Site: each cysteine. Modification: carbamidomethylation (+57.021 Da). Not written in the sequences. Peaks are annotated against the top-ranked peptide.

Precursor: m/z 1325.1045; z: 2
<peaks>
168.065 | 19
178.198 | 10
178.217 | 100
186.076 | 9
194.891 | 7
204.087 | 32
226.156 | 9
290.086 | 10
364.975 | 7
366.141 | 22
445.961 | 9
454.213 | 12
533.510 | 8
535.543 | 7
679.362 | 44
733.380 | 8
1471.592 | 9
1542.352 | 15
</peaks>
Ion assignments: 454.213: y3, 679.362: y5, 1471.592: b12
Match: KCSYTEDAQCIDGTIEVPKCFK
Assignment confidence: 60%
Competing matches: none of these, probability 40%
Measured neutral mass: 2648.194 Da

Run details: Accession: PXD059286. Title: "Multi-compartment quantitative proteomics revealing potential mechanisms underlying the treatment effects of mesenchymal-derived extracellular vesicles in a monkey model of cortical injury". The sample was prepared from Macaca mulatta. Aged female rhesus monkeys received a cortical injury to the hand area of primary motor cortex and were given intravenous vehicle (PBS) or mesenchymal stromal cell-derived extracellular vesicles; brain tissue, CSF and plasma proteomes were profiled over time. These runs are depleted plasma collected 14 days after injury, before the second infusion, from six monkeys. The sample: material: depleted plasma; health: cortical injury of primary motor cortex; time: 14 days after injury (before second infusion). Protease: trypsin. Fragmentation: HCD; instrument: Orbitrap Fusion Lumos.